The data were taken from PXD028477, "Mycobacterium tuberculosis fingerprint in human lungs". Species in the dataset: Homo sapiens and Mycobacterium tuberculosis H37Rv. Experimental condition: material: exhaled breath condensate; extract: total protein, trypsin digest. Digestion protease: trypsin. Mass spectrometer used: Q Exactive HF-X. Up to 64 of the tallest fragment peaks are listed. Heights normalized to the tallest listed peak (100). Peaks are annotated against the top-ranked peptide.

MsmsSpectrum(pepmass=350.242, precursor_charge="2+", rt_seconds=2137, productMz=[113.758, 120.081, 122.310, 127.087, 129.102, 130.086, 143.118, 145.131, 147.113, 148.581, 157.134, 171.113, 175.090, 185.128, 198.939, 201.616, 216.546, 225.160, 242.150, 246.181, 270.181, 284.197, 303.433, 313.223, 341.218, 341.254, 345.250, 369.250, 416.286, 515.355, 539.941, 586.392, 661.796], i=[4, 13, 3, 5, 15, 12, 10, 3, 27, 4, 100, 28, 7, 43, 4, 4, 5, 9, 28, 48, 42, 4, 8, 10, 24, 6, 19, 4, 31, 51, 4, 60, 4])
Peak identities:
| m/z | ion |
|---|---|
| 147.113 | y1 +K |
| 246.181 | y2 +V |
| 345.250 | y3 +V |
| 416.286 | y4 +A |
| 515.355 | y5 +V |
| 586.392 | y6 +A |
| 185.128 | b2 +LA |
| 284.197 | b3 +V |
| 129.102 | y1-H2O |
| 130.086 | y1-NH3 |
| 157.134 | a2 |
| 143.118 | int. AV-CO |
| 171.113 | int. AV |
| 242.150 | int. AVA |
| 270.181 | int. VAV |
| 341.218 | int. AVAV |
| 369.250 | int. VAVV |
Candidates:
1. LAVAVVK, near certain, 99%
Modifications: none
Elemental formula: C33H62N8O8
Bonds covered: 6 of 6
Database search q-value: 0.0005
Observed mass: 698.469 Da
Cleavage: one end was not made by the enzyme